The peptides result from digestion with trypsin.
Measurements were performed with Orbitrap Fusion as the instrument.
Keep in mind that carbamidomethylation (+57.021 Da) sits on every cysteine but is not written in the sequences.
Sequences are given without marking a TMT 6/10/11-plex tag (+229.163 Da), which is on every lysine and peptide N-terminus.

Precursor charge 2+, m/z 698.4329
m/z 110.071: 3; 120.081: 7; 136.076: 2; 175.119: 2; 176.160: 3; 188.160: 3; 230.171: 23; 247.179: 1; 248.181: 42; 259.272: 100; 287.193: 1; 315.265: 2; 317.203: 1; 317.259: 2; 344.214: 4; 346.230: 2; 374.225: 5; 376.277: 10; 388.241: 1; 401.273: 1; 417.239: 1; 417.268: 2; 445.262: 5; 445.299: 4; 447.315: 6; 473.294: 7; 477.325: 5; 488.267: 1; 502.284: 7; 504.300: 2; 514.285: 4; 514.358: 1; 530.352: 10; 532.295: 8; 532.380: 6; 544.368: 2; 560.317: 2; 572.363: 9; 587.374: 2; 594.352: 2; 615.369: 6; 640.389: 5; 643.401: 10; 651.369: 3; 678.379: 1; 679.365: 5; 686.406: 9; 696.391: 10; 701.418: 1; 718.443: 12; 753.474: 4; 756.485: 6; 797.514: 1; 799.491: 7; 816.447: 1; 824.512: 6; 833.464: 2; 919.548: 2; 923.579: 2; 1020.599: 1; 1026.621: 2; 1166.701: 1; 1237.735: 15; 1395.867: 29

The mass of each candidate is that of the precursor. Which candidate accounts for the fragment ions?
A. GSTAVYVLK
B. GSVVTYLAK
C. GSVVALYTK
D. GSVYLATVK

Option C, GSVVALYTK. Matching b and y ions: 4 for A, 9 for B, 14 for C and 6 for D.

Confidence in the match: very high
Marked peaks: 1395.867 is parent, 230.171 is cleaved tag, 643.401 is b(5), 376.277 is y(1), 572.363 is b(4), 473.294 is b(3), 756.485 is b(6), 824.512 is y(5), 477.325 is y(2), 640.389 is y(3), 374.225 is b(2), 753.474 is y(4), 445.299 is a(3), 919.548 is b(7), 923.579 is y(6), 136.076 is imm(Y), 346.230 is a(2), 544.368 is a(4), 1020.599 is b(8), 287.193 is b(1)